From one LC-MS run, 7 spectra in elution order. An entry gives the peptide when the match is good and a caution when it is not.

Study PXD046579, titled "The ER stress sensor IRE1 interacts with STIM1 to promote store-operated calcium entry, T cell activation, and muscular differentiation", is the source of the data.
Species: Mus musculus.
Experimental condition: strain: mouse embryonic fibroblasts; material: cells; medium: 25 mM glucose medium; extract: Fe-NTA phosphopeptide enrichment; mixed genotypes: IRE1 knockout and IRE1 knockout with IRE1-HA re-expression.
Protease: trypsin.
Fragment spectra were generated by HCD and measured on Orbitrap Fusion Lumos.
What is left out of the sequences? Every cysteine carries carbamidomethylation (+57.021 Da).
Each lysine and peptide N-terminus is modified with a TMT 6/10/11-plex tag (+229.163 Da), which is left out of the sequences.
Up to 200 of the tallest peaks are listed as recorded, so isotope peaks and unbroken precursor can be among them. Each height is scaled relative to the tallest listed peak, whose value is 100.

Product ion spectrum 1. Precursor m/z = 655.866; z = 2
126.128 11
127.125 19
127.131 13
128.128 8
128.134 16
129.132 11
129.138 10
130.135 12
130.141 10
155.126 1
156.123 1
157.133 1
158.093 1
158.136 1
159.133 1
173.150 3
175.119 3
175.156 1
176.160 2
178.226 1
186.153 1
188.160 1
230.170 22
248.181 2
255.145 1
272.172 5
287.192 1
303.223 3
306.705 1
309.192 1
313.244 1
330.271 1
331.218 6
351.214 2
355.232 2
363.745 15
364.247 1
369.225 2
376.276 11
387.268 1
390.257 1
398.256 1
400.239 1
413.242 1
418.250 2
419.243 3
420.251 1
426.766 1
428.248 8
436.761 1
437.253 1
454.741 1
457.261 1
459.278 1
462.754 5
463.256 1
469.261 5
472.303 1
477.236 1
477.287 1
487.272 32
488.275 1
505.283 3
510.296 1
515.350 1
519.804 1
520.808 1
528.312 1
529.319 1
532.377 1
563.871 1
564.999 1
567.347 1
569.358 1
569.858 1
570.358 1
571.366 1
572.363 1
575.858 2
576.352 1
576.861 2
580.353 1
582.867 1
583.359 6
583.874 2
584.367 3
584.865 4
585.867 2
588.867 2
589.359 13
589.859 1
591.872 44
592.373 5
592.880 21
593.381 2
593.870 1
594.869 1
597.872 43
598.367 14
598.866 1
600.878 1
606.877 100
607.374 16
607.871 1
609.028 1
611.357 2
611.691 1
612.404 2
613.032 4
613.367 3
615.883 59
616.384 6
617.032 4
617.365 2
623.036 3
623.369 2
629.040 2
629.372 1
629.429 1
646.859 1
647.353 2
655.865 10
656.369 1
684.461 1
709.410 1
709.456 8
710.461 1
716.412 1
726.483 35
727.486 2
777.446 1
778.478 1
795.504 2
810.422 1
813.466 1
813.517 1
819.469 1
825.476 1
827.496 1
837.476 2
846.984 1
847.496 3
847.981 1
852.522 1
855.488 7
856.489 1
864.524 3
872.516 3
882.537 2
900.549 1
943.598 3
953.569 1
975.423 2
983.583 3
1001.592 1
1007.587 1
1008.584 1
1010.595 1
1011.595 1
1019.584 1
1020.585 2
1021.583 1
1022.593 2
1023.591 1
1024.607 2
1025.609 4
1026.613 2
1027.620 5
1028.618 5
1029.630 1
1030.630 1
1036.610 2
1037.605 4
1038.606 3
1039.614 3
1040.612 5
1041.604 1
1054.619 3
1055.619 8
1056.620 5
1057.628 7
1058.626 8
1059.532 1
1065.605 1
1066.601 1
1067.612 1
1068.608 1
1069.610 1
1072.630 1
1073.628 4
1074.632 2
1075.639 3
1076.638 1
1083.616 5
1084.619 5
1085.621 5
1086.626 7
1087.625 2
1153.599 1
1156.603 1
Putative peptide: TSS[Phospho]PPRK - 0.98
Formula: C48[13C]8H98N13[15N]2O18P
What each peak is: 606.88 precursor-H3PO4++ | 726.48 y4 | 487.27 b3-H3PO4 | 230.17 tag ion | 127.13 reporter | 607.37 precursor-H3PO4++ isotope | 128.13 reporter | 363.75 y4++ | 127.13 reporter | 130.14 reporter | 376.28 y1 | 126.13 reporter | 129.13 reporter | 130.14 reporter | 129.14 reporter | 655.87 precursor++ | 709.46 y4-NH3 | 128.13 reporter | 331.22 b1 | 419.24 b6-H3PO4++ | 303.22 a1 | 418.25 b2 | 727.49 y4 isotope | 351.21 int. PPR | 837.48 b6-H3PO4 | 882.54 y6-H3PO4 | 612.40 y3-NH3 | 795.50 y5-H3PO4 | 355.23 y4-NH3++ | 647.35 precursor-NH3++ | 646.86 precursor-H2O++ | 629.43 y3 | 400.24 b2-H2O | 607.87 precursor-H3PO4++ 2nd isotope | 364.25 y4++ isotope | 488.28 b3-H3PO4 isotope | 398.26 y5-H3PO4++ | 532.38 y2 | 710.46 y4-NH3 isotope | 515.35 y2-NH3 | 390.26 a2 | 656.37 precursor++ isotope

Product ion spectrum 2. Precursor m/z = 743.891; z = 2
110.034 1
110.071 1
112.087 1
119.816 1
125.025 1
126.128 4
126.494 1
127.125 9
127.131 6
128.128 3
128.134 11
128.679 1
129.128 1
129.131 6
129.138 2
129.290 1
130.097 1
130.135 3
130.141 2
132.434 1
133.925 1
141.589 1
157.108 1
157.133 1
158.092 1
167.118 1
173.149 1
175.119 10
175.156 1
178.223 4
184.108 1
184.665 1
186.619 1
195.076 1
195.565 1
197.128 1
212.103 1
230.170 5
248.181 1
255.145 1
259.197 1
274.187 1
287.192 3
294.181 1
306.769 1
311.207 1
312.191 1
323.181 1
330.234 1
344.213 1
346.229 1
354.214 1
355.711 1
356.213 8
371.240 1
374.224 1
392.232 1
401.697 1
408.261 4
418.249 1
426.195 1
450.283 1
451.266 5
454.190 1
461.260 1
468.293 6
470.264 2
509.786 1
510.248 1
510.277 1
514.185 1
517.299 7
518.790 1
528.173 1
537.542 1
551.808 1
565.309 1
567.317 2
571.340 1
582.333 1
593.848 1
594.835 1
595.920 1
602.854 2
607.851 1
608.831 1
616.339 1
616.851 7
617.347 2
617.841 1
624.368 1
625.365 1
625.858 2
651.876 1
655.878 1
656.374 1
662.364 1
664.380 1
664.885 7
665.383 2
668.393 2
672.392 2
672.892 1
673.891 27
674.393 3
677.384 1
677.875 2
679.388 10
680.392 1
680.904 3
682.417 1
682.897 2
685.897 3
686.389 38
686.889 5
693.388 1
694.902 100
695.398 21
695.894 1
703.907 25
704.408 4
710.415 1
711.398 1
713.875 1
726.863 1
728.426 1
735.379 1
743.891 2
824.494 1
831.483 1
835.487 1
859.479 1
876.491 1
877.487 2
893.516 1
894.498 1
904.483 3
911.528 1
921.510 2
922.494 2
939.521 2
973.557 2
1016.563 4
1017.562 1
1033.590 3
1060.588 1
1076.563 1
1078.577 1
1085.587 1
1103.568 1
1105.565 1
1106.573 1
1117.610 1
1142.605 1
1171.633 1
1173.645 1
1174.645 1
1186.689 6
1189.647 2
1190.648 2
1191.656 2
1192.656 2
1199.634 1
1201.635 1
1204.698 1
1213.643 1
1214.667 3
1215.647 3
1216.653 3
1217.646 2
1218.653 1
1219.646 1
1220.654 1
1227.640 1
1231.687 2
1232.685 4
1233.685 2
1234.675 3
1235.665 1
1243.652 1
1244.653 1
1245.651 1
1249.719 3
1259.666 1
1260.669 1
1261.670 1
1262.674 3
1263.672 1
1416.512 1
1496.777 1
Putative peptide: GS[Phospho]PTRPNPPVR - 0.99
Formula: C58[13C]4H105N19[15N]O20P | Taxon: Mus musculus
What each peak is: 694.90 precursor-H3PO4++ | 695.40 precursor-H3PO4++ isotope | 128.13 reporter | 679.39 y6 | 175.12 y1 | 127.13 reporter | 356.21 b2-H3PO4 | 517.30 y9++ | 129.13 reporter | 127.13 reporter | 468.29 y4 | 230.17 tag ion | 451.27 y4-NH3 | 1016.56 y9-NH3 | 126.13 reporter | 1033.59 y9 | 130.14 reporter | 128.13 reporter | 287.19 b1 | 129.14 reporter | 130.14 reporter | 743.89 precursor++ | 921.51 b7-H3PO4 | 565.31 y5-NH3 | 354.21 y3-NH3 | 509.79 b8-H3PO4++ | 710.42 b5-H3PO4 | 461.26 b7-H3PO4++ | 735.38 precursor-NH3++ | 695.89 precursor-H3PO4++ 2nd isotope | 680.39 y6 isotope | 551.81 y10-H3PO4++ | 112.09 imm R-NH3 | 450.28 y4-H2O | 454.19 b2 | 294.18 int. PPV | 157.11 y1-H2O | 259.20 a1 | 371.24 y3 | 418.25 y7++ | 1017.56 y9-NH3 isotope | 212.10 int. PN | 835.49 y7 | 197.13 int. PV | 607.85 b10-H3PO4++ | 426.20 a2 | 510.25 b7++ | 158.09 y1-NH3 | 274.19 y2 | 355.71 b5-H3PO4++ | 662.36 y6-NH3 | 582.33 y5 | 184.11 int. PN-CO | 129.13 reporter

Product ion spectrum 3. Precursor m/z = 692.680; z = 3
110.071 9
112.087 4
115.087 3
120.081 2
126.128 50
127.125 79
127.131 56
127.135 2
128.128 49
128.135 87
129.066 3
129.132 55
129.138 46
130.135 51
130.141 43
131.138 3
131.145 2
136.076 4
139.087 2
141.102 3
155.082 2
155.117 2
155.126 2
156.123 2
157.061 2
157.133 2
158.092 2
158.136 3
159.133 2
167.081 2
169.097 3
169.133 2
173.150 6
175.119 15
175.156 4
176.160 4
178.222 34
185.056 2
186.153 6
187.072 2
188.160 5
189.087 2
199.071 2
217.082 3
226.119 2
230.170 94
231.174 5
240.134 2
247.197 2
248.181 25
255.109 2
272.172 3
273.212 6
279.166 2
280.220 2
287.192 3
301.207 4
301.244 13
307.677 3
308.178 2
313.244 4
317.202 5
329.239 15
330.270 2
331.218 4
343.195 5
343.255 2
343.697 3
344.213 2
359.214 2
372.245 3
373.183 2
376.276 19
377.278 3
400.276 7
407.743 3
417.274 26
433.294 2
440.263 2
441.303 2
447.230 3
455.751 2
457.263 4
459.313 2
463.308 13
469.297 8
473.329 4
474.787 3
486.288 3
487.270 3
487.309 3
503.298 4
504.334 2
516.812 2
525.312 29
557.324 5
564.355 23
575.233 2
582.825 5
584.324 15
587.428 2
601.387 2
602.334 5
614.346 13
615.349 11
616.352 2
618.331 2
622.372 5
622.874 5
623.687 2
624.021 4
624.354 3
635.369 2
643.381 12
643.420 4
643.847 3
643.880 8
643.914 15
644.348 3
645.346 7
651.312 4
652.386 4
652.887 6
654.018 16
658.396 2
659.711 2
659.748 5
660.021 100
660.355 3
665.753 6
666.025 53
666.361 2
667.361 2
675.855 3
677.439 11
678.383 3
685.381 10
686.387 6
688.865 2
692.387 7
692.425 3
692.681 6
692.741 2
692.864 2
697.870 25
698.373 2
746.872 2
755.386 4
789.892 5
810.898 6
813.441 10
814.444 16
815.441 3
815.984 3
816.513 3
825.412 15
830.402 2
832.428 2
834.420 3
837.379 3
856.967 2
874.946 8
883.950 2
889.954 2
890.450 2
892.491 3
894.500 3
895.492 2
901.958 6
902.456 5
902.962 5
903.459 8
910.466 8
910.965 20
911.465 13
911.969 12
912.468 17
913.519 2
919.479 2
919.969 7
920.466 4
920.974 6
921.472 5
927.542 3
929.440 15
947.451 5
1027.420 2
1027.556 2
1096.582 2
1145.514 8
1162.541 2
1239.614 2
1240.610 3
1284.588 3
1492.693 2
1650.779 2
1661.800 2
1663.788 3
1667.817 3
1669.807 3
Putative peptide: VAS[Phospho]DTEDTDRITSK - 0.60; VASDT[Phospho]EDTDRITSK - 0.40
Taxon: Mus musculus
What each peak is (first sequence): 660.02 precursor-H3PO4+++ | 230.17 tag ion | 128.14 reporter | 127.13 reporter | 127.13 reporter | 129.13 reporter | 130.14 reporter | 126.13 reporter | 128.13 reporter | 129.14 reporter | 130.14 reporter | 525.31 y7++ | 417.27 y5++ | 697.87 y10++ | 564.36 y3 | 376.28 y1 | 329.24 b1 | 825.41 y13-H3PO4++ | 929.44 b7-H3PO4 | 584.32 b4-H3PO4 | 301.24 a1 | 463.31 y2 | 677.44 y4 | 1145.51 b9-H3PO4 | 469.30 b3-H3PO4 | 400.28 b2 | 692.68 precursor+++ | 231.17 tag ion isotope | 582.83 y8++ | 789.89 y12-H3PO4++ | 651.31 b10-H3PO4++ | 112.09 imm R-NH3 | 755.39 y11++ | 816.51 y5-NH3 | 377.28 y1 isotope | 131.14 reporter | 660.36 precursor-H3PO4+++ isotope | 474.79 y6++ | 698.37 y10++ isotope | 746.87 y11-NH3++ | 373.18 int. TDR | 127.14 reporter | 1027.42 b7 | 688.87 y10-H2O++ | 131.15 reporter

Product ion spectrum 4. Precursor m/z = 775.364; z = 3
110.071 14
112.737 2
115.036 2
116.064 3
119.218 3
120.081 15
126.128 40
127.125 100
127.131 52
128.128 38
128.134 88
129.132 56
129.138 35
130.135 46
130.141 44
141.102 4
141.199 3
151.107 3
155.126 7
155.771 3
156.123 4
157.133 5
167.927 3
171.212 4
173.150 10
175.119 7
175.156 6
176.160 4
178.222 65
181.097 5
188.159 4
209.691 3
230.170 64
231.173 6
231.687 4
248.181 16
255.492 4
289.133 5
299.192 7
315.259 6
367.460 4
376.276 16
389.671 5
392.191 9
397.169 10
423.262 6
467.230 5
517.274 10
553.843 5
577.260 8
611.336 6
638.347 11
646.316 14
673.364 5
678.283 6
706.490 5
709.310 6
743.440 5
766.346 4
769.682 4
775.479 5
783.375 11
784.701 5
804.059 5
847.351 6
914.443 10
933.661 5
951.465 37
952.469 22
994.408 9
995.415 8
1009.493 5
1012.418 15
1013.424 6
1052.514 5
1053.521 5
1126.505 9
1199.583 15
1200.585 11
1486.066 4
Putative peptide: S[Phospho]PTNSSEIFTPAHEENVR - 0.99
Formula: C93[13C]4H152N26[15N]O37P | Taxon: Mus musculus
What each peak is: 127.13 reporter | 128.13 reporter | 230.17 tag ion | 129.13 reporter | 127.13 reporter | 130.14 reporter | 130.14 reporter | 126.13 reporter | 128.13 reporter | 951.47 y8 | 129.14 reporter | 952.47 y8 isotope | 1012.42 b7 | 120.08 imm F | 1199.58 y10 | 110.07 imm H | 646.32 y5 | 783.38 y6 | 1200.59 y10 isotope | 397.17 b1 | 914.44 b7-H3PO4 | 517.27 y4 | 994.41 b7-H2O | 392.19 y6++ | 995.42 b7-H2O isotope | 577.26 b3-H2O | 175.12 y1 | 709.31 b4 | 611.34 b4-H3PO4 | 231.17 tag ion isotope | 678.28 int. PAHEEN | 1013.42 b7 isotope | 1052.51 y9 | 1053.52 y9 isotope | 467.23 y8-H2O++ | 766.35 y6-NH3 | 769.68 precursor-NH3+++

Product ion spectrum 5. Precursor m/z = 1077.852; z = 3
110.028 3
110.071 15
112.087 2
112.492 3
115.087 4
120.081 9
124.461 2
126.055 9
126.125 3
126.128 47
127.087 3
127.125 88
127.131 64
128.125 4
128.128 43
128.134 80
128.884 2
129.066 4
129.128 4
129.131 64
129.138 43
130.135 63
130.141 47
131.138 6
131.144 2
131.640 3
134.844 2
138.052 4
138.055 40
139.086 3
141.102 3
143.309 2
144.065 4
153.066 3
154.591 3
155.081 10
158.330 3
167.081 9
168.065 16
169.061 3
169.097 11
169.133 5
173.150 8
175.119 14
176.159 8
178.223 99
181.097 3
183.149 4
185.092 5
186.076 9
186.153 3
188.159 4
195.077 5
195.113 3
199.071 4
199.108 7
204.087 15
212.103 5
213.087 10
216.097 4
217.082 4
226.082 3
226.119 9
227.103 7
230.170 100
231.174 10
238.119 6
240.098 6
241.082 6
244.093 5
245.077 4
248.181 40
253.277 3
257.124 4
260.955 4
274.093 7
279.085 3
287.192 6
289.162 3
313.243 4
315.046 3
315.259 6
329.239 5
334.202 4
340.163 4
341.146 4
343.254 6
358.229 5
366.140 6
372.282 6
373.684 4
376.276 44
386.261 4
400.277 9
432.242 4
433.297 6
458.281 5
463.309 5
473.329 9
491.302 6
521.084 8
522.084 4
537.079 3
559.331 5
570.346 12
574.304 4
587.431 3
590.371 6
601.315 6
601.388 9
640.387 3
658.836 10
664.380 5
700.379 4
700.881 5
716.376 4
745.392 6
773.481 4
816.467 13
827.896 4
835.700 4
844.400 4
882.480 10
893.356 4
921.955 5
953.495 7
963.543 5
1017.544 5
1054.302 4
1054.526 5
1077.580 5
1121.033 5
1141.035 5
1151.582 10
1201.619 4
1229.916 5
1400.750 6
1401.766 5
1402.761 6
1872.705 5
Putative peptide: ISAEDRS[Phospho]PENTSSSVAVDNFPEVDK - 0.25; ISAEDRSPENTSSS[Phospho]VAVDNFPEVDK - 0.20; ISAEDRSPENTSS[Phospho]SVAVDNFPEVDK - 0.20; ISAEDRSPENTS[Phospho]SSVAVDNFPEVDK - 0.15
What each peak is (first sequence): 230.17 tag ion | 127.13 reporter | 128.13 reporter | 127.13 reporter | 129.13 reporter | 130.14 reporter | 126.13 reporter | 130.14 reporter | 376.28 y1 | 129.14 reporter | 128.13 reporter | 816.47 y5 | 231.17 tag ion isotope | 120.08 imm F | 473.33 a3 | 491.30 y2 | 315.26 a1 | 590.37 y3 | 343.25 b1 | 745.39 b5 | 131.14 reporter | 963.54 y6 | 921.96 b16-H3PO4++ | 129.13 reporter | 128.13 reporter | 126.13 reporter | 131.14 reporter | 112.09 imm R-NH3

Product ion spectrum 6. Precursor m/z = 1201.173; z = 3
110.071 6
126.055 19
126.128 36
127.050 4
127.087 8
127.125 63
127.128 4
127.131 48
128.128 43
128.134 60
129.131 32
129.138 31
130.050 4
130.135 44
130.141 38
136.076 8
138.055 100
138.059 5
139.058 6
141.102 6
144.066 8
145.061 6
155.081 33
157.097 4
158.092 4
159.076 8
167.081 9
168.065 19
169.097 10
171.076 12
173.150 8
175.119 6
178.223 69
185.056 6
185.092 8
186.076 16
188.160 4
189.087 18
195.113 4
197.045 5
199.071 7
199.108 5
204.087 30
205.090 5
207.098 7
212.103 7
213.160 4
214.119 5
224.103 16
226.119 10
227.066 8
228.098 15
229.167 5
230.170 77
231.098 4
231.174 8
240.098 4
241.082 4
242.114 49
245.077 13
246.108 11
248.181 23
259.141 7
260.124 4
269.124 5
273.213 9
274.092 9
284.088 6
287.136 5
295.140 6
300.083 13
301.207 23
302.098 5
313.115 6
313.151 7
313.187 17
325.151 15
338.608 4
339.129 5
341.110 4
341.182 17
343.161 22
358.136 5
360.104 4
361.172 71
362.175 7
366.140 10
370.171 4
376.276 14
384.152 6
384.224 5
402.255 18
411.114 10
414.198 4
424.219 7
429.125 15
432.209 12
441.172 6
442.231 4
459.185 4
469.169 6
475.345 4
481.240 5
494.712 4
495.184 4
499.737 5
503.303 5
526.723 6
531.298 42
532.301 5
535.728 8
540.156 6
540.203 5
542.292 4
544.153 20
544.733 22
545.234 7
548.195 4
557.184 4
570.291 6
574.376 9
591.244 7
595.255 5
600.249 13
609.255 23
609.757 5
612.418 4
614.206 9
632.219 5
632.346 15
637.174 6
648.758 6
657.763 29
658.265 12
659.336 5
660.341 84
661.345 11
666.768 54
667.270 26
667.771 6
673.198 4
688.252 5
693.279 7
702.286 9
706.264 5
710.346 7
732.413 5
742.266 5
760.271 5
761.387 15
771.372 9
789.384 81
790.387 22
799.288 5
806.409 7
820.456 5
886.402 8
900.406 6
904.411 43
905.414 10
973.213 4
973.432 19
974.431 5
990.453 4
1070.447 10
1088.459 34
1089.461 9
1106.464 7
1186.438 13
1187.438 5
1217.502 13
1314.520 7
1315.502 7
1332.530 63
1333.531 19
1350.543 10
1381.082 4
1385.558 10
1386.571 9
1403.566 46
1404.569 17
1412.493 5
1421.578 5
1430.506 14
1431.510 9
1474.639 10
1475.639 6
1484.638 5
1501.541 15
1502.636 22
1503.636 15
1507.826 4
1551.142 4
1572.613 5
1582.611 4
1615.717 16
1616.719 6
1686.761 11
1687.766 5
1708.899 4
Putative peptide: ATEEEDS[Phospho]DEDAVLAPSGVTGAGTGDEGDGQAPGST - 0.99
Formula: C138[13C]4H223N37[15N]O69P | Taxon: Mus musculus
What each peak is: 660.34 b4 | 789.38 b5 | 230.17 tag ion | 361.17 y4 | 127.13 reporter | 1332.53 b10-H3PO4 | 128.13 reporter | 242.11 int. PSG | 127.13 reporter | 1403.57 b11-H3PO4 | 130.14 reporter | 128.13 reporter | 904.41 b6 | 531.30 b3 | 130.14 reporter | 126.13 reporter | 1088.46 b8-H3PO4 | 155.08 int. PG | 129.13 reporter | 129.14 reporter | 301.21 b1 | 790.39 b5 isotope | 343.16 y4-H2O | 1502.64 b12-H3PO4 | 973.43 b7-H3PO4 | 1333.53 b10-H3PO4 isotope | 189.09 y2-H2O | 402.26 b2 | 1404.57 b11-H3PO4 isotope | 341.18 int. PSGV | 1615.72 b13-H3PO4 | 224.10 int. PSG-H2O | 1501.54 b11 | 632.35 a4 | 1503.64 b12-H3PO4 isotope | 761.39 a5 | 1430.51 b10 | 1186.44 b8 | 1217.50 b9-H3PO4 | 245.08 int. ED | 432.21 y5 | 1686.76 b14-H3PO4 | 246.11 y3-H2O | 661.35 b4 isotope | 169.10 int. AP | 226.12 int. APG | 905.41 b6 isotope | 1431.51 b10 isotope | 167.08 int. PS-H2O | 771.37 b5-H2O | 1089.46 b8-H3PO4 isotope | 273.21 a1 | 886.40 b6-H2O | 185.09 int. PS | 159.08 int. TG | 127.09 int. PG-CO | 231.17 tag ion isotope | 227.07 int. ED-H2O | 207.10 y2 | 362.18 y4 isotope | 313.15 int. APSG | 141.10 int. AP-CO | 284.09 int. GDE-H2O | 145.06 int. SG | 1616.72 b13-H3PO4 isotope | 1687.77 b14-H3PO4 isotope | 1187.44 b8 isotope | 503.30 a3 | 287.14 int. TGAG | 974.43 b7-H3PO4 isotope | 532.30 b3 isotope | 302.10 int. GDE | 358.14 int. GDGQ | 1412.49 b10-H2O | 127.13 reporter | 127.05 int. SG-H2O | 231.10 int. TE | 360.10 int. DED | 1582.61 b12-H2O | 213.16 int. VL | 442.23 int. PSGVT | 157.10 int. GV | 414.20 y5-H2O

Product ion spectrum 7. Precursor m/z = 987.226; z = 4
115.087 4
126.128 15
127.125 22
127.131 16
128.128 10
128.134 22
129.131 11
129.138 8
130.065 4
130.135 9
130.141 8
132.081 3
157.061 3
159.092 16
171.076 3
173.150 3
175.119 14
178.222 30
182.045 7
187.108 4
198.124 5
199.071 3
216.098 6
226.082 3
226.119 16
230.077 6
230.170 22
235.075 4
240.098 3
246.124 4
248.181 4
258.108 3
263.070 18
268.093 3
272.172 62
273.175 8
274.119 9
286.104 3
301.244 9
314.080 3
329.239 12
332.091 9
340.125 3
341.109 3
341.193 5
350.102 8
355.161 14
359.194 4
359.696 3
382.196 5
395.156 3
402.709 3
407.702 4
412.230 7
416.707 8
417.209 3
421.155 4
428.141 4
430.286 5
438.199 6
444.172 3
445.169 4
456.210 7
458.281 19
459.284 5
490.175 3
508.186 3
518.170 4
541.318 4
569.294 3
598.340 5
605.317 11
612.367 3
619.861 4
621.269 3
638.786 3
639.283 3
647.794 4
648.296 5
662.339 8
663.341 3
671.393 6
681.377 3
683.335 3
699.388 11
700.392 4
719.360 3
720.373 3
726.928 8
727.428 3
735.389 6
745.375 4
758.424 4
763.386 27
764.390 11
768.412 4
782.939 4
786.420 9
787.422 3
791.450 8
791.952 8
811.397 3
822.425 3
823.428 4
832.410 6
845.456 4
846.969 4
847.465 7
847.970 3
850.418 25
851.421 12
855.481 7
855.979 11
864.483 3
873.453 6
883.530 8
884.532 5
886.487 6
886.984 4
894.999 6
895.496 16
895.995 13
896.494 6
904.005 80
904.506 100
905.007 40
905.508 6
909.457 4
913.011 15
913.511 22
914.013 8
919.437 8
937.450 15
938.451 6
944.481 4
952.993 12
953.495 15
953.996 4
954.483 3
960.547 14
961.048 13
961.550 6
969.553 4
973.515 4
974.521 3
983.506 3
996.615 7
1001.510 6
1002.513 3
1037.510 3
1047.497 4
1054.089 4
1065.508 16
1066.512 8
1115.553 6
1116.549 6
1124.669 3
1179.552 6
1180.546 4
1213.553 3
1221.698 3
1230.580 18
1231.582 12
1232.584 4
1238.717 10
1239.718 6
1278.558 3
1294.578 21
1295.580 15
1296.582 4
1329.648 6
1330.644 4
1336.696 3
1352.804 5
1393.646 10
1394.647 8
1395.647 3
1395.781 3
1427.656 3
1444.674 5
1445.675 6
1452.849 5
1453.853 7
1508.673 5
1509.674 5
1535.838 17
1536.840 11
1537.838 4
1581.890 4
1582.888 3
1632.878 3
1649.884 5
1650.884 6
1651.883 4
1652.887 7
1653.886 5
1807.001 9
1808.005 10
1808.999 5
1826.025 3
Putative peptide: VEM[Oxidation]GTSSQNDVDM[Oxidation]SWIPQETLNQINKAS[Phospho]PR - 0.99
Formula: C157[13C]8H268N43[15N]2O60PS2 | Taxon: Mus musculus
What each peak is: 904.51 y14-H3PO4++ isotope | 904.01 y14-H3PO4++ | 272.17 y2 | 905.01 y14-H3PO4++ 2nd isotope | 763.39 b5 | 850.42 b6 | 128.13 reporter | 230.17 tag ion | 127.13 reporter | 1294.58 b10 | 458.28 b2 | 263.07 int. DM[Oxidation] | 1230.58 b10-CH4SO | 226.12 int. PQ | 1065.51 b8 | 127.13 reporter | 159.09 imm W | 126.13 reporter | 937.45 b7 | 953.50 y14++ isotope | 1295.58 b10 isotope | 355.16 int. PQE | 960.55 y15-H3PO4++ | 175.12 y1 | 961.05 y15-H3PO4++ isotope | 851.42 b6 isotope | 329.24 b1 | 1231.58 b10-CH4SO isotope | 952.99 y14++ | 699.39 b5-CH4SO | 764.39 b5 isotope | 605.32 b3 | 129.13 reporter | 855.98 y13-H3PO4++ isotope | 1238.72 y9-H3PO4 | 1808.01 y14-H3PO4 isotope | 128.13 reporter | 1393.65 b11 | 332.09 int. DM[Oxidation]S-H2O | 130.14 reporter | 786.42 b6-CH4SO | 1807.00 y14-H3PO4 | 274.12 int. SW | 301.24 a1 | 1066.51 b8 isotope | 350.10 int. DM[Oxidation]S | 129.14 reporter | 726.93 y11-H3PO4++ | 791.95 y12-H3PO4++ isotope | 919.44 b7-H2O | 273.18 y2 isotope | 791.45 y12-H3PO4++ | 883.53 y6-H3PO4 | 1394.65 b11 isotope | 130.14 reporter | 662.34 b4 | 456.21 int. PQET | 412.23 y4-H3PO4 | 1453.85 y11-H3PO4 isotope | 855.48 y13-H3PO4++ | 996.62 y7-H3PO4 | 1001.51 b8-CH4SO | 1239.72 y9-H3PO4 isotope | 832.41 b6-H2O | 938.45 b7 isotope | 1179.55 b9 | 735.39 y16+++ | 1329.65 b11-CH4SO | 873.45 b7-CH4SO | 961.55 y15-H3PO4++ 2nd isotope | 1115.55 b9-CH4SO | 1116.55 b9-CH4SO isotope | 216.10 int. SQ | 230.08 int. ND | 905.51 y14-H3PO4++ 3rd isotope | 1445.68 b12-CH4SO isotope | 198.12 int. PQ-CO | 341.19 y3-H3PO4 | 430.29 a2 | 884.53 y6-H3PO4 isotope | 1444.67 b12-CH4SO | 1508.67 b12 | 459.28 b2 isotope | 1452.85 y11-H3PO4 | 598.34 b4-CH4SO | 1509.67 b12 isotope | 1809.00 y14-H3PO4 2nd isotope | 1296.58 b10 2nd isotope | 421.16 int. M[Oxidation]SW | 1047.50 b8-H2O | 954.00 y14++ 2nd isotope | 619.86 y9-H3PO4++ | 1330.64 b11-CH4SO isotope | 745.38 b5-H2O | 1581.89 y12-H3PO4 | 909.46 a7 | 246.12 int. SW-CO | 541.32 b3-CH4SO | 235.08 int. M[Oxidation]S | 445.17 int. SQND | 700.39 b5-CH4SO isotope | 1180.55 b9 isotope | 1232.58 b10-CH4SO 2nd isotope | 944.48 y14-NH3++ | 822.43 a6 | 787.42 b6-CH4SO isotope | 663.34 b4 isotope | 1002.51 b8-CH4SO isotope | 444.17 int. NDVD | 1124.67 y8-H3PO4 | 258.11 int. QE | 1582.89 y12-H3PO4 isotope | 727.43 y11-H3PO4++ isotope | 240.10 int. QE-H2O | 569.29 int. PQETL | 683.34 int. PQETLN | 1395.65 b11 2nd isotope | 1037.51 a8 | 1336.70 y9